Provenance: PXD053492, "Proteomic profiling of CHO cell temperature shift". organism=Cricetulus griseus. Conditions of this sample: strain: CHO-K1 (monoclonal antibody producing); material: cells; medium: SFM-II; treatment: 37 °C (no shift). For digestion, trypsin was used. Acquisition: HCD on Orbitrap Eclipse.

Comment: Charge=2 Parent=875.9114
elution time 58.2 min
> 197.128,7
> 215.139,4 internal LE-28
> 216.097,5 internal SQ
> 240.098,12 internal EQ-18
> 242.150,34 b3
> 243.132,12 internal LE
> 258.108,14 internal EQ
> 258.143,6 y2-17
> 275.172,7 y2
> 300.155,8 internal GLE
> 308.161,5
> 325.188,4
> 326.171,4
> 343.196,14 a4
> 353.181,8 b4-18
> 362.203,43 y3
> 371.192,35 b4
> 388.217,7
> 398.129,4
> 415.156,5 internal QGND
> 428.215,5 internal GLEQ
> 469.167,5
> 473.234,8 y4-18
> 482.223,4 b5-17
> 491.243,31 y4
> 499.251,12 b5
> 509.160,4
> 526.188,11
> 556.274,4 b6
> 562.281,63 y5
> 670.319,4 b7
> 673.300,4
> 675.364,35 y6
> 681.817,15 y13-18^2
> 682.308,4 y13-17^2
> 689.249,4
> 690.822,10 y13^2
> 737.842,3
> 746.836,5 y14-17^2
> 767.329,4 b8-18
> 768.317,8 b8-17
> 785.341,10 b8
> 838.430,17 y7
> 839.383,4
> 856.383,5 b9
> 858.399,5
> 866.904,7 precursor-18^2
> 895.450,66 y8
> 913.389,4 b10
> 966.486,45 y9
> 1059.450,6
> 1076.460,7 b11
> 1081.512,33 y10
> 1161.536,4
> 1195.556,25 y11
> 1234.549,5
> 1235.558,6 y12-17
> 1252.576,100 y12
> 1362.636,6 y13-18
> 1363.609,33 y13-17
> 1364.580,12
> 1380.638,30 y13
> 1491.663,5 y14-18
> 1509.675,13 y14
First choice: AGLEQGNDAGYLAESQK
Assignment confidence: 99%
Other possibilities: none in contention
Modifications: none
Elemental formula: C73H115N21O29
Calculated mass: 1749.8170 Da
Precursor mass error: -5.0 ppm
Share of listed intensity explained: 90%
Protein: Trifunctional enzyme subunit alpha, mitochondrial (Hadha, G3GXQ3)
Location: 310-326
Protein's organism: Cricetulus griseus
Order not shown by the fragments: A1-L3, Q16-K17